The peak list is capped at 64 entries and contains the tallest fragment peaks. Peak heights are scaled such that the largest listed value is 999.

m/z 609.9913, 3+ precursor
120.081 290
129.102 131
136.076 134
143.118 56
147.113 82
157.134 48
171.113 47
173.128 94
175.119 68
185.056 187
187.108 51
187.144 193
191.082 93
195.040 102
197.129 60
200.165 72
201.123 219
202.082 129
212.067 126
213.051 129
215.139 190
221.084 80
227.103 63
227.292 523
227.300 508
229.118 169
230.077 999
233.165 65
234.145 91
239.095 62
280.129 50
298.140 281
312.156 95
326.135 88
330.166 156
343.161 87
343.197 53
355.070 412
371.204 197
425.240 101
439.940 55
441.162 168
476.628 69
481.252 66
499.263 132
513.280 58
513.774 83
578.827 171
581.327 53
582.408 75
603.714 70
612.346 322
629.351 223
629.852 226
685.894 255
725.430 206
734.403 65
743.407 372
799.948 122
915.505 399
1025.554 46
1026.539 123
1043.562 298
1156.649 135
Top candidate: DNIDITLQW(kyn)LIQHSK [highly likely]
Bond coverage: 13 of 14
Measured neutral mass: 1826.952 Da
Residues the ladder does not order: D1-N2
Identified fragments: 129.102 y1-H2O | 147.113 y1 | 187.144 int IT-CO | 197.129 int IT-H2O | 201.123 int ID-CO | 202.082 a2 | 212.067 b2-H2O | 213.051 b2-NH3 | 215.139 int IT | 229.118 int ID | 230.077 b2 | 234.145 y2 | 312.156 int DIT-H2O | 326.135 b3-NH3 | 330.166 int DIT | 343.161 b3 | 343.197 int TLQ | 371.204 y3 | 441.162 b4-NH3 | 481.252 y4-H2O | 499.263 y4 | 513.280 y8-H2O++ | 513.774 y8-NH3++ | 578.827 y9++ | 612.346 y5 | 629.351 y10++ | 629.852 y10++ 13C | 685.894 y11++ | 725.430 y6 | 734.403 y12-H2O++ | 743.407 y12++ | 799.948 y13++ | 915.505 y7 | 1025.554 y8-H2O | 1026.539 y8-NH3 | 1043.562 y8 | 1156.649 y9

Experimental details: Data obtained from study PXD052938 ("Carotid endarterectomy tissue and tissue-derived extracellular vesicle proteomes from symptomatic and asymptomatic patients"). Source species: Homo sapiens. The digestion used trypsin. Run on Orbitrap Exploris 480, fragmented with HCD.